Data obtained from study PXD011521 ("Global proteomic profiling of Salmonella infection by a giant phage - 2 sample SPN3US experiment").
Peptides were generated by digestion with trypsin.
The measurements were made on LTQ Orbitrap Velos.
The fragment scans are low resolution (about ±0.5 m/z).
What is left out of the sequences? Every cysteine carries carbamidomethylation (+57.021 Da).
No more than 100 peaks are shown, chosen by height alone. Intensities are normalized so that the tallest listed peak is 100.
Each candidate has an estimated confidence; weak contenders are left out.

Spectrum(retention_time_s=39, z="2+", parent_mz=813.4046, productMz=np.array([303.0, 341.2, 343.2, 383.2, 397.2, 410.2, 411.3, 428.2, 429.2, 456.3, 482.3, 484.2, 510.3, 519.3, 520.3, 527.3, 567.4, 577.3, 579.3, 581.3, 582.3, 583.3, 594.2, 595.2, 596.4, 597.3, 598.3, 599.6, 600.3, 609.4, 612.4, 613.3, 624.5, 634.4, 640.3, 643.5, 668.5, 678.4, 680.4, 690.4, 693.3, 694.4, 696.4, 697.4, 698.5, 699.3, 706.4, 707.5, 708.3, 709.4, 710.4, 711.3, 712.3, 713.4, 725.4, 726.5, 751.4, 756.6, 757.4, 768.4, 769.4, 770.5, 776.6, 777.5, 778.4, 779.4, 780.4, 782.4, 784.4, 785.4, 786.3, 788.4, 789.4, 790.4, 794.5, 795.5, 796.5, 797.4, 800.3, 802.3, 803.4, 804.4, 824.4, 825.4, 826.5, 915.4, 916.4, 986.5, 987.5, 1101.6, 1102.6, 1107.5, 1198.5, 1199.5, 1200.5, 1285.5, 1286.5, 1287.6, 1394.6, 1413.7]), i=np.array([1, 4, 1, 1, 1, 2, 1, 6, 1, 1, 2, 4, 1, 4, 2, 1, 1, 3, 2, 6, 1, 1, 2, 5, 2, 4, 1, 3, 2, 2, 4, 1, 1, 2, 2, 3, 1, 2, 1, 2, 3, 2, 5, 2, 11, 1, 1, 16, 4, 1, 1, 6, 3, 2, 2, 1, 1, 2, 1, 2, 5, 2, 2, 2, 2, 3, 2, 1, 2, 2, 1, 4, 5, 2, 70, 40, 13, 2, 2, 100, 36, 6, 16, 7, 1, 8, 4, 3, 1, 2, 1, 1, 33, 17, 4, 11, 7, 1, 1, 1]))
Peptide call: IVQSPDAIPADSEAGR [firm]
Modified residues: none | Calculated monoisotopic mass: 1624.8057 Da | Error: -6.8 ppm | Bonds covered: 8 of 15 | Observed mass: 1624.795 Da
Fragment matches:
341.2 → b3+
428.2 → b4+
429.2 → b4+ iso1
519.3 → y5+
520.3 → y5+ iso1
612.4 → a6+
640.3 → b6+
693.3 → b7-H2O+
698.5 → y14-H2O++
707.5 → y14++
711.3 → b7+
712.3 → b7+ iso1
802.3 → y8+
803.4 → y8+ iso1
824.4 → b8+
825.4 → b8+ iso1
915.4 → y9+
916.4 → y9+ iso1
986.5 → y10+
987.5 → y10+ iso1
1101.6 → y11+
1102.6 → y11+ iso1
1198.5 → y12+
1199.5 → y12+ iso1
1285.5 → y13+
1286.5 → y13+ iso1